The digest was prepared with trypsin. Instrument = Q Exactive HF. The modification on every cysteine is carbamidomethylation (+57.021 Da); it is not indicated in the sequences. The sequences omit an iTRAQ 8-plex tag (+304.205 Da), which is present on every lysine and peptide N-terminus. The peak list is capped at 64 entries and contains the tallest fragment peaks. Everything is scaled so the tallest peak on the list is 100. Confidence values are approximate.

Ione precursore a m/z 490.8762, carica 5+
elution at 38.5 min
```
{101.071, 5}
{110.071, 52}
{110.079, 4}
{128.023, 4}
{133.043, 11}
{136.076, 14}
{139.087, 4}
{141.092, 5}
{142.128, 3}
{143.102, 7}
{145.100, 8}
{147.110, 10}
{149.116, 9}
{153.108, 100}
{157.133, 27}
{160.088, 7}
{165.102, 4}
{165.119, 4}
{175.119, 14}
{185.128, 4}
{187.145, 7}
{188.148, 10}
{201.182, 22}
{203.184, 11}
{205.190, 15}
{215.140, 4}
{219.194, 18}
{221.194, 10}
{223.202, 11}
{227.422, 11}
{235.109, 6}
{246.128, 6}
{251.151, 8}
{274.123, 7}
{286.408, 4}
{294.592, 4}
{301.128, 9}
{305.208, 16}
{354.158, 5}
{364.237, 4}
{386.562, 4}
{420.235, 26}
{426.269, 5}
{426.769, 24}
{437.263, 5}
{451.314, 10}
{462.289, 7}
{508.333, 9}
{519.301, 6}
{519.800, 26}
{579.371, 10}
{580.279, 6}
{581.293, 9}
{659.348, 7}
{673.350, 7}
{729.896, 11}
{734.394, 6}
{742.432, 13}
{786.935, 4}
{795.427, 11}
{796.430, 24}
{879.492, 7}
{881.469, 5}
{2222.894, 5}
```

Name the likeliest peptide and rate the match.
1. DKADFCIIHYAGK: high

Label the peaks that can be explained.
110.071 H immonium | 420.235 b1 | 519.800 b4^2+ | 426.769 b2^2+ | 305.208 cleaved tag | 136.076 Y immonium | 742.432 y4 | 133.043 C(cam) immonium | 729.896 b7^2+ | 451.314 y1 | 579.371 y3 | 508.333 y2 | 879.492 y5 | 462.289 b3^2+ | 673.350 b6^2+

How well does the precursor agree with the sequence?
The error is -4.5 ppm relative to the theoretical m/z of 490.8784.